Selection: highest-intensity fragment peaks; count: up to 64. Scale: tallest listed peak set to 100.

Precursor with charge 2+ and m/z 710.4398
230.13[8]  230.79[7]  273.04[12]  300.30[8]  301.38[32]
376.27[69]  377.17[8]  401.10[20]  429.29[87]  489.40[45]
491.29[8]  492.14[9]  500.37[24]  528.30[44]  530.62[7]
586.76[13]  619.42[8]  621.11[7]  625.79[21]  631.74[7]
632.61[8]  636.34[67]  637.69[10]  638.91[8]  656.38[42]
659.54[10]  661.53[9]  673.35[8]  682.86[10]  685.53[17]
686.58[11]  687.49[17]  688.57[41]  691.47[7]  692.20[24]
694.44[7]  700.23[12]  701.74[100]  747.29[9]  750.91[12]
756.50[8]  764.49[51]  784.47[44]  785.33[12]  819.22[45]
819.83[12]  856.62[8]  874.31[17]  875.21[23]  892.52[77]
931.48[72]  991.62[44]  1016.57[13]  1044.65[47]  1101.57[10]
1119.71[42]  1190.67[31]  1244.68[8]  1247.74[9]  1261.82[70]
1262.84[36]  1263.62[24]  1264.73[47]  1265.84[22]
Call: (tmt)-AQVQQFLK(tmt) (very strong, 99%)
Modifications: a TMT 6/10/11-plex tag on the N-terminus and a TMT 6/10/11-plex tag on K8
Chemical formula: C60[13C]8H112N14[15N]2O16
Intensity explained: 57%
Backbone bonds with an ion: 7 of 7
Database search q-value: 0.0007
Measured neutral mass: 1418.865 Da
Stretches of unproven order: none
Annotation:
y1 +K(tmt) 376.27
y2 +L 489.40
y3 +F 636.34
y4 +Q 764.49
y5 +Q 892.52
y6 +V 991.62
y7 +Q 1119.71
b1 +(tmt)-A 301.38
b2 +Q 429.29
b3 +V 528.30
b4 +Q 656.38
b5 +Q 784.47
b6 +F 931.48
b7 +L 1044.65
y3-NH3 619.42
a3 500.37
a5 756.50
a7 1016.57
p-H2O 2+ 701.74
y1 isotope 377.17
b5 isotope 785.33

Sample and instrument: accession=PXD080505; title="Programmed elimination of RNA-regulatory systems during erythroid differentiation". Species in the dataset: Homo sapiens and Mus musculus. The sample: material: sorted blood reticulocytes; method: TMT multiplexed, SPS-MS3 with FAIMS; fraction: BPRP fraction 02. Proteolysis: trypsin. Precursor fragmentation: CID. Low-resolution MS/MS; allow 0.5 m/z on fragment masses.